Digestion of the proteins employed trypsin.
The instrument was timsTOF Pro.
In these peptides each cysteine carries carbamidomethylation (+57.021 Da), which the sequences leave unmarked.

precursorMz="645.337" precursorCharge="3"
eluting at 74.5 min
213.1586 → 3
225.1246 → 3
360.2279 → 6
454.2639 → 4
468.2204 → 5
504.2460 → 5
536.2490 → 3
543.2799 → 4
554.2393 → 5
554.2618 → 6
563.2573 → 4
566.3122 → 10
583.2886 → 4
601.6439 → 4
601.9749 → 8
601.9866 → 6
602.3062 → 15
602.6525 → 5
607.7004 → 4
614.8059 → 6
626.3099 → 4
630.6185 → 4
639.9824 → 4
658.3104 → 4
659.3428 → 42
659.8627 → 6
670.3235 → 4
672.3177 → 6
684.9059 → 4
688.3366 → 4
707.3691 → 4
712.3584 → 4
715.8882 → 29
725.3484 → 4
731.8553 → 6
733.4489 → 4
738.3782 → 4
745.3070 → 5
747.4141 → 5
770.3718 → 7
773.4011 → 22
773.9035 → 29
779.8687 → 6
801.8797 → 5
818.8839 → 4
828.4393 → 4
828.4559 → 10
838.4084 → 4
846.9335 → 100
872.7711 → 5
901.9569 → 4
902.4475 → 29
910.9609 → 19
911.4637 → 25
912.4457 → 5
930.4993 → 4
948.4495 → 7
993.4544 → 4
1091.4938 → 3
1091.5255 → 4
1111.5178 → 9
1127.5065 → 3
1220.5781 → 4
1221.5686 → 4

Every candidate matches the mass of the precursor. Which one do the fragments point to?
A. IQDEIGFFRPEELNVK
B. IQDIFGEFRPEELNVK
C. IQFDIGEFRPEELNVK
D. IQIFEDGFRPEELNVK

Answer: C (IQFDIGEFRPEELNVK). The b and y ion matches total 6 for A, 7 for B, 10 for C and 6 for D.

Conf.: 0.99
Fragment matches: 225.12 is b2-NH3, 360.23 is y3, 504.25 is b4, 566.31 is y9 2+, 602.31 is b10 2+, 658.31 is b11-NH3 2+, 659.34 is y11 2+, 707.37 is y12-NH3 2+, 715.89 is y12 2+, 773.40 is y13 2+, 773.90 is y13 2+ isotope, 828.44 is y7, 838.41 is y14-NH3 2+, 846.93 is y14 2+, 901.96 is y15-H2O 2+, 902.45 is y15-NH3 2+, 910.96 is y15 2+, 911.46 is y15 2+ isotope